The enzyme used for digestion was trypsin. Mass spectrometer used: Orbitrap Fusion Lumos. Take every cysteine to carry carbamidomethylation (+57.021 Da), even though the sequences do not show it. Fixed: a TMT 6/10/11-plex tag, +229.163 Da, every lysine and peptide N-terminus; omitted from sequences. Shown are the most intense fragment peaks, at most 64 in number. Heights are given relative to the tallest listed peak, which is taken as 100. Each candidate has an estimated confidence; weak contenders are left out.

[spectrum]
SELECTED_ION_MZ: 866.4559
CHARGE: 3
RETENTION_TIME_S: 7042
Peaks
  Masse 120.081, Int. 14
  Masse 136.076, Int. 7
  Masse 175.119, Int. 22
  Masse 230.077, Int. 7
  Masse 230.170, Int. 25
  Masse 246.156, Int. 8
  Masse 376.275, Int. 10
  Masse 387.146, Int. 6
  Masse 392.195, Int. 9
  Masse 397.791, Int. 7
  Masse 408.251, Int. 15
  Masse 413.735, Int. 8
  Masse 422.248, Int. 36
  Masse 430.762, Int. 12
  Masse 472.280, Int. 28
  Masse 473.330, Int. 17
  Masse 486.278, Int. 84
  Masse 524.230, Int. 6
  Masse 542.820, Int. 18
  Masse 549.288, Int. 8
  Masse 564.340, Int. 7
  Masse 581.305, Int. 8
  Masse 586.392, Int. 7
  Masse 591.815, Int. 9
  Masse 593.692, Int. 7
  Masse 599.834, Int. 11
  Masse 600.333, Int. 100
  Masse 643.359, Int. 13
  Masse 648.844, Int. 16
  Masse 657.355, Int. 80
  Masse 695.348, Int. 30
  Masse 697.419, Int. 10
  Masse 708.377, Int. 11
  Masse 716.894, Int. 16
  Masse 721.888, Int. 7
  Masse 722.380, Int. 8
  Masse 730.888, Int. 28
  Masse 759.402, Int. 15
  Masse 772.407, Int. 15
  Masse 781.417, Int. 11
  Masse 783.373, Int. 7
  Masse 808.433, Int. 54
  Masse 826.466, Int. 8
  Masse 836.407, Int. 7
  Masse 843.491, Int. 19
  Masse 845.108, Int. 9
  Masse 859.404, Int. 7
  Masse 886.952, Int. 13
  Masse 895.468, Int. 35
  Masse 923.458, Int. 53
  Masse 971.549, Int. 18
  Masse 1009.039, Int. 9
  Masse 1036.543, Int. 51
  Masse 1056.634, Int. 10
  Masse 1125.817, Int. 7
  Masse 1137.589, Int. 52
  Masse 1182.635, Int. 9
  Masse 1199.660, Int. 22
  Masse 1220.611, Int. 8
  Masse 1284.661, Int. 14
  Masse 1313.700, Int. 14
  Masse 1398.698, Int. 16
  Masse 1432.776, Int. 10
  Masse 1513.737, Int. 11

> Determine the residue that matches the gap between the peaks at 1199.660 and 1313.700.
The gap amounts to 114.040; the matching residue is asparagine (N) at residue mass 114.043.

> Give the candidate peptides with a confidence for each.
- RLSQEQIDNFTLDINTAYAR (near certain, 99%)

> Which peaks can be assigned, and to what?
F immonium 120.081; Y immonium 136.076; y1 175.119; int DN 230.077; tag ion 230.170; y2 246.156; y3-NH3 392.195; b5-NH3²⁺ 413.735; b5²⁺ 422.248; b6²⁺ 486.278; b7²⁺ 542.820; y5 581.305; b3 586.392; b8-NH3²⁺ 591.815; b8²⁺ 600.333; b9-NH3²⁺ 648.844; b9²⁺ 657.355; y6 695.348; b4-NH3 697.419; b10-H2O²⁺ 721.888; b10-NH3²⁺ 722.380; b10²⁺ 730.888; b11-H2O²⁺ 772.407; b11²⁺ 781.417; y7 808.433; b5-NH3 826.466; b5 843.491; b13-NH3²⁺ 886.952; b13²⁺ 895.468; y8 923.458; b6 971.549; b15²⁺ 1009.039; y9 1036.543; y10 1137.589; b8-NH3 1182.635; b8 1199.660; y11 1284.661; b9 1313.700; y12 1398.698; y13 1513.737

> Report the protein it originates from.
MICOS complex subunit MIC60 (IMMT, A0ABI7VZU1), residues 525 to 544.

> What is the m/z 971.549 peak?
At m/z 971.549 the ion is b6, which denotes the first 6 residues (RLSQEQ), charge 1+.

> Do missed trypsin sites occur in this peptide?
1: after R1.